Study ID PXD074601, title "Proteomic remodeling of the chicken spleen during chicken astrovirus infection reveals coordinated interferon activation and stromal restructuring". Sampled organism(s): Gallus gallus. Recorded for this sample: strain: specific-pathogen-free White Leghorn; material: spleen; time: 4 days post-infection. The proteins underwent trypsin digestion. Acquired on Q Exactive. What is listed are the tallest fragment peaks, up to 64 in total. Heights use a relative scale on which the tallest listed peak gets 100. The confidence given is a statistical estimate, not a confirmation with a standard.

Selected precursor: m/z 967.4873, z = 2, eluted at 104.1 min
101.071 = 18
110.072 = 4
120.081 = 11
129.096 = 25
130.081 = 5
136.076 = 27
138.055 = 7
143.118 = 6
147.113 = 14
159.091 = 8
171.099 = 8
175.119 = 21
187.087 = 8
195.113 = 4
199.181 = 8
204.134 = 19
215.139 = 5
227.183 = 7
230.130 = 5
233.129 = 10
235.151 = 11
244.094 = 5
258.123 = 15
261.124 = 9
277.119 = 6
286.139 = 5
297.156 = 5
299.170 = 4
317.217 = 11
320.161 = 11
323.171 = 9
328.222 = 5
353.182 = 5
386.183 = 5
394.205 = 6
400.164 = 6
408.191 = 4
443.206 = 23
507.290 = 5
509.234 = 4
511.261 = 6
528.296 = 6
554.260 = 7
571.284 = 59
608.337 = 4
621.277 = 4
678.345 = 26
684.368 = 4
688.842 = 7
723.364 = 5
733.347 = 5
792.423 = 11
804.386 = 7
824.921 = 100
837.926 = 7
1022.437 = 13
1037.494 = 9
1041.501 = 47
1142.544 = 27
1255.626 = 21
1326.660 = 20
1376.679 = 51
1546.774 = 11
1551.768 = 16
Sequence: GIDPPQALTPEMIPPSDR
Confidence in the match: near certain, 99%
Chemical formula: C84H136N22O28S
Monoisotopic mass: 1932.9615 Da
Mass error: -0.8 ppm
Intensity explained: 47%
Cleavages seen: 9 of 17
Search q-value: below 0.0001
Precursor neutral mass: 1932.960 Da
Order not fixed by the main ion series: G1-D3, P5-Q6, P10-M12, P14-D17
What each peak is:
Q immonium: 101.071
a2: 143.118
y1: 175.119
int PP: 195.113
int LT: 215.139
b3: 286.139
int PQA: 297.156
int PPQ: 323.171
int PPQA: 394.205
int PPQAL: 507.290
y5-NH3: 554.260
y5: 571.284
int PPQALT: 608.337
y6: 684.368
b8: 792.423
y15++: 824.921
y9: 1041.501
y10: 1142.544
y11: 1255.626
y12: 1326.660
y14: 1551.768